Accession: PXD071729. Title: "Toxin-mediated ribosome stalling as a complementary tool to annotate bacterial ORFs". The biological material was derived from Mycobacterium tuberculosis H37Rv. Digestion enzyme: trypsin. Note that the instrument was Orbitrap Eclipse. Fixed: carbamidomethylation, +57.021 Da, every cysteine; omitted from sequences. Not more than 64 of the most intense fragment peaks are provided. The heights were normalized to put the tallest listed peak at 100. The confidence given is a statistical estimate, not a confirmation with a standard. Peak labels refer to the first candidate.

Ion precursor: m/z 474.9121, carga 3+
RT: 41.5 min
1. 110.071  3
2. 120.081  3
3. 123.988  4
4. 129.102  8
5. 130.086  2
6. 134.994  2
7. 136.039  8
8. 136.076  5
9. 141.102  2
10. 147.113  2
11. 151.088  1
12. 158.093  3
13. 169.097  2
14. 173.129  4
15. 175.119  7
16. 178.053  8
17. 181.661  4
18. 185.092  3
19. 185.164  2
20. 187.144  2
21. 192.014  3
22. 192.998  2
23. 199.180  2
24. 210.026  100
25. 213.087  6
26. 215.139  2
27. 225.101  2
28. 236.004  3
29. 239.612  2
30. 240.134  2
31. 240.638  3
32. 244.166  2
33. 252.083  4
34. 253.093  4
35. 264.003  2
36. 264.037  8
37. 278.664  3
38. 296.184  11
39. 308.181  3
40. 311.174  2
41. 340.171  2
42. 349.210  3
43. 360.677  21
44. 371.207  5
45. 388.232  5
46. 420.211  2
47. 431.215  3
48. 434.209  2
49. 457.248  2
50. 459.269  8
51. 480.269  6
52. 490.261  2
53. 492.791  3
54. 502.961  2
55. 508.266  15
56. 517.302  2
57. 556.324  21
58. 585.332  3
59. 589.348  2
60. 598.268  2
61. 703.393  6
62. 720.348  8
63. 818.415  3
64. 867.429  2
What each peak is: 360.677 is b6 2+, 556.324 is y6, 508.266 is b4, 720.348 is b6, 459.269 is y5, 175.119 is y1, 703.393 is y7, 480.269 is a4, 388.232 is y4, 371.207 is b3, 110.071 is imm H, 120.081 is imm F, 278.664 is y6 2+, 158.093 is y1-NH3, 818.415 is y8, 434.209 is b7 2+, 311.174 is int(PAAA), 490.261 is b4-H2O, 240.134 is int(PAA)
Match: VRDHPDFPAAAAR, probability 99%
Mods: none | Monoisotopic mass: 1421.7164 Da | Intensity explained: 34% | Source protein: Galactofuranosyltransferase GlfT2 (glfT2, O53585) | Protein positions: 205-217 | Precursor neutral mass: 1421.714 Da | Order not shown by the fragments: V1-D3